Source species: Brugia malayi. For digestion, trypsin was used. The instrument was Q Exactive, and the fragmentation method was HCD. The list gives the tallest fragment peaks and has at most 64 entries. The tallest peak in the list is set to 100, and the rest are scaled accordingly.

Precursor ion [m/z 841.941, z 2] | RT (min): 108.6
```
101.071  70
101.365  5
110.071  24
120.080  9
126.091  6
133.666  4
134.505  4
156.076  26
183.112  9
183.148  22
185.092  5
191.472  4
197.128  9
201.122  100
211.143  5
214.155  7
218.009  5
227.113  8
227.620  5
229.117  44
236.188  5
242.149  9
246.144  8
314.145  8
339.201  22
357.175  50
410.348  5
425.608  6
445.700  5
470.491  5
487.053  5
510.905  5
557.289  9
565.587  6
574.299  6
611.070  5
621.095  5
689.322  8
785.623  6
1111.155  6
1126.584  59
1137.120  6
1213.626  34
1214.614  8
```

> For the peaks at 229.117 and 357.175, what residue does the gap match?
The gap equals 128.058 and corresponds to glutamine (Q), which has a residue mass of 128.059.

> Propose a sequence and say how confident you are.
DLQISPIQVDFISAH (confidence 0.99)

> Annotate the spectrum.
mz,ion
101.071,immonium Q
110.071,immonium H
120.080,immonium F
156.076,y1
183.148,int. PI-CO
185.092,int. SP
201.122,a2
211.143,int. PI
214.155,int. LQ-CO
227.113,y2
229.117,b2
242.149,int. LQ
314.145,y3
339.201,int. PIQ
357.175,b3
557.289,b5
574.299,y5
689.322,y6
1126.584,y10
1213.626,y11

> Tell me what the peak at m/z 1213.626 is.
That's y11 at m/z 1213.626, in other words the last 11 residues (SPIQVDFISAH), charge 1+.

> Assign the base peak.
It is a2 at m/z 201.122: the first 2 residues (DL), charge 1+, minus CO.